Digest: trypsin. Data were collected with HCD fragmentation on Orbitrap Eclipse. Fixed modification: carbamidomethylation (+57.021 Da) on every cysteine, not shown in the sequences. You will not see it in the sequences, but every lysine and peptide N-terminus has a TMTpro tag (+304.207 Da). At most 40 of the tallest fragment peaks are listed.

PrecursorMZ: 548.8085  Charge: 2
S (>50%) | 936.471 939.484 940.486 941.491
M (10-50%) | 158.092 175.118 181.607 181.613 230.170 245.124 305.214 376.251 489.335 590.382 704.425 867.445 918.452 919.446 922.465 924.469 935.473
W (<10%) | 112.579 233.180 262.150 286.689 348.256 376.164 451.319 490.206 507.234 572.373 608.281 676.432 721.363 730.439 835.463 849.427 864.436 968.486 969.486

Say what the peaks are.
y1 (175.118), y2 (262.150), y4 (507.234), y5 (608.281), y6 (721.363), b1 (376.251), b2 (489.335), b3 (590.382), b4 (704.425), b5 (835.463), y1-NH3 (158.092), y2-NH3 (245.124), y3-NH3 (376.164), y4-NH3 (490.206), b3-H2O (572.373), a1 (348.256), a4 (676.432), cleaved tag (305.214)

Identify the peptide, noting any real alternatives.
{"ALTNMSR": "99%"}

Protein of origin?
Polymerase delta-interacting protein 3 (POLDIP3, Q9BY77), residues 249 to 255.

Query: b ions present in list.
b1, b2, b3, b4 and b5.